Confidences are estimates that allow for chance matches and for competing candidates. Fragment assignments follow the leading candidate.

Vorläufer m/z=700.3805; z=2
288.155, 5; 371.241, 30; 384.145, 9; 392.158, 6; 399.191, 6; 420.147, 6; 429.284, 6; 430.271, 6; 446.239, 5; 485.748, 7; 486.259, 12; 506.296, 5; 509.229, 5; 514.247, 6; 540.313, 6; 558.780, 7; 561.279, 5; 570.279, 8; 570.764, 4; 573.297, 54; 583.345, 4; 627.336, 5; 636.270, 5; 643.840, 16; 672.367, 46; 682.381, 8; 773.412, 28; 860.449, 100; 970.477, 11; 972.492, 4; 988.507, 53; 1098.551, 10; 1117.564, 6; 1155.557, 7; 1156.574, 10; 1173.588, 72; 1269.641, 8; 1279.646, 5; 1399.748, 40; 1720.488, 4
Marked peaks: {"internal STV": 288.155, "y3": 371.241, "y9-H2O(2+)": 485.748, "y4": 486.259, "b5": 540.313, "y10(2+)": 558.780, "y5": 573.297, "b6": 627.336, "y12(2+)": 643.840, "y6": 672.367, "y7": 773.412, "y8": 860.449, "y9-H2O": 970.477, "y9": 988.507, "y10-H2O": 1098.551, "y11-H2O": 1155.557, "y11-NH3": 1156.574, "y11": 1173.588, "y12-NH3": 1269.641, "prec": 1399.748}
Candidate peptides:
* LIGQQSTVSDVPR - 99%
Modifications: none | Chemical formula: C59H102N18O21 | Bond coverage: 10 of 12 | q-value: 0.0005 | Protein's organism: Homo sapiens | Observed mass: 1398.746 Da | Peptide ends: one end was not made by the enzyme | Residues the ladder does not order: V11-R13

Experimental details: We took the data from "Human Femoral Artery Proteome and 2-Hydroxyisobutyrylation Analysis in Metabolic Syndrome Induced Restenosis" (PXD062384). Species: Homo sapiens. The sample was digested using trypsin. Acquired on timsTOF Pro. The peak lists were processed by MaxQuant, which moves fragments of known charge to their 1+ m/z.